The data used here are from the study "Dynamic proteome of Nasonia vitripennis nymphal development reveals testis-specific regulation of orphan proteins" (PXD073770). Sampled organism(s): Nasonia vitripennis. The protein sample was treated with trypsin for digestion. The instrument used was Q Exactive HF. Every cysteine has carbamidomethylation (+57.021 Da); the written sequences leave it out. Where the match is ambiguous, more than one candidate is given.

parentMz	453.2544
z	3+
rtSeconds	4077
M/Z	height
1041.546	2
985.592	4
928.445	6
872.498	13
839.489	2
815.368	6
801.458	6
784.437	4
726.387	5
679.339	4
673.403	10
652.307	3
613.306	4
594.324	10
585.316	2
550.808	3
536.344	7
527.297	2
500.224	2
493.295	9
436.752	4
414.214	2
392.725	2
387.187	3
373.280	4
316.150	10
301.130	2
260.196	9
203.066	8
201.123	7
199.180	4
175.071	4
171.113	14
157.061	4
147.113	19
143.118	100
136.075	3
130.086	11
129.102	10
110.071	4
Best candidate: GISDLAQHYLLK
ID confidence: 0.99
Alternatives: none in contention
Modifications: none; Elemental formula: C62H100N16O18; Share of listed intensity explained: 87%; Protein match: T-complex protein 1 subunit gamma (A0A7M6UMW5); Position in protein: 298-309; Neutral mass: 1356.741 Da; Residues whose order the peaks leave open: G1-I2
Marked peaks:
y1: 147.113
y2: 260.196
y3: 373.280
y4: 536.344
y5: 673.403
y6: 801.458
y7: 872.498
y7^2+: 436.752
y8^2+: 493.295
y9^2+: 550.808
y10^2+: 594.324
b2: 171.113
y1-H2O: 129.102
y1-NH3: 130.086
y6-NH3: 784.437
y6-NH3^2+: 392.725
y10-H2O^2+: 585.316
a2: 143.118
int(SD-CO): 175.071
int(IS): 201.123
int(SD): 203.066
int(HY): 301.130
int(ISD): 316.150
int(SDLA): 387.187
int(HYL): 414.214
int(AQHY): 500.224
int(HYLL): 527.297
immonium H: 110.071
immonium Y: 136.075